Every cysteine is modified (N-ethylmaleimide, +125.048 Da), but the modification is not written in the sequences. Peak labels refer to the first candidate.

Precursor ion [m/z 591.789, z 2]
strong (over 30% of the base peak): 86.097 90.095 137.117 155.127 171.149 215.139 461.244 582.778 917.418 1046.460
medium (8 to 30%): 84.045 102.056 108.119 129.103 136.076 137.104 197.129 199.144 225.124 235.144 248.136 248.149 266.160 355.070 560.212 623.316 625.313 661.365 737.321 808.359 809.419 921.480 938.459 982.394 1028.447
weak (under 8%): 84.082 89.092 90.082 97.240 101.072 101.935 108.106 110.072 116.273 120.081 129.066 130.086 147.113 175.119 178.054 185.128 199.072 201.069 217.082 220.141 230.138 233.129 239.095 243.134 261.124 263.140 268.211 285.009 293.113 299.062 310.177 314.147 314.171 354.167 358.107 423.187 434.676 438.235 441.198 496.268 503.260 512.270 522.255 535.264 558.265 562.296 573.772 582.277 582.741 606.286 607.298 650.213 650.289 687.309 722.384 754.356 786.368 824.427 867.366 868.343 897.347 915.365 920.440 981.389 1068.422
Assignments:
155.13	y1 +K[+8.0142]
268.21	y2 +I
496.27	y3 +C
625.31	y4 +E
754.36	y5 +E
917.42	y6 +Y
1046.46	y7 +E
266.16	b2 +K[+8.0142]E
558.27	b4 +YE
687.31	b5 +E
915.37	b6 +C
1028.45	b7 +I
137.12	y1-H2O
607.30	y4-H2O
737.32	y5-NH3
248.15	b2-H2O
897.35	b6-H2O
582.78	precursor-H2O++
650.21	YEEC internal
84.05	imm(E-H2O)
86.10	imm(L/I)
102.06	imm(E)
136.08	imm(Y)
Suggested sequence: K[+8.0142]EYEECIK[+8.0142]
Match probability: 99%
Modified residues: a heavy SILAC label on K1 and a heavy SILAC label on K8
Monoisotopic mass: 1181.5609 Da
Matched intensity: 39%
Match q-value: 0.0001
From protein: Stress-induced-phosphoprotein 1 (Stip1, Q9VPN5)
Taxon: Drosophila melanogaster
Neutral mass: 1181.563 Da
Residues the ladder does not order: none

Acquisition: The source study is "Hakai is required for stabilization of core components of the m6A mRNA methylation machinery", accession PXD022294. Taxon: Drosophila melanogaster. Recorded for this sample: strain: S2R+; material: cells; silac mix: Hakai knockdown (heavy) vs lacZ control knockdown (light), forward. The protein sample was treated with trypsin for digestion. Fragmentation by HCD; spectra measured on Q Exactive Plus.